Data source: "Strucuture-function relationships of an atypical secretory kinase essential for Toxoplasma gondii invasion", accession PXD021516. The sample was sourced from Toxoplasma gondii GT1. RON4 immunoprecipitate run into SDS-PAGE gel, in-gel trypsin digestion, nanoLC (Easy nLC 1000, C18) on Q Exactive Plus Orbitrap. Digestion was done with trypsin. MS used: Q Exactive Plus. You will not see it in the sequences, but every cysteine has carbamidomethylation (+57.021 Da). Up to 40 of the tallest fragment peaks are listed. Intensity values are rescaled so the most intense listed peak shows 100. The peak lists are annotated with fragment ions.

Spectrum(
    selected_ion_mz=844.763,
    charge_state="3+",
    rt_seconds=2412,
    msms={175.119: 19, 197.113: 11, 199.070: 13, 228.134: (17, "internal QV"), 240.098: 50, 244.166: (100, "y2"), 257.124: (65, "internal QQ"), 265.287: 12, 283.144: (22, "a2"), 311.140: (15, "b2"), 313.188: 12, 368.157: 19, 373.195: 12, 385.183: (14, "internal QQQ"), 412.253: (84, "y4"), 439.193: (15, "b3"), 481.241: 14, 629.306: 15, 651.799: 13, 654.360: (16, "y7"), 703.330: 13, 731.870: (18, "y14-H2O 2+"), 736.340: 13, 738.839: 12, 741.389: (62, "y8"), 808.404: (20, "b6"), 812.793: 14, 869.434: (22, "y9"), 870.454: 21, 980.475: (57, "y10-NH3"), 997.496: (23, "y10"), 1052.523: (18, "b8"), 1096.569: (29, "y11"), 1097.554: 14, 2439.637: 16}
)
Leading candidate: YFQQQLMLQQQVQQSGGQPAPK, almost certain, 99%
Chemical formula: C111H174N32O34S
Explained intensity: 67%
Species: Toxoplasma gondii
Residues whose order the peaks leave open: Y1-F2, Q4-L6, M7-L8, G16-Q18, P19-A20, P21-K22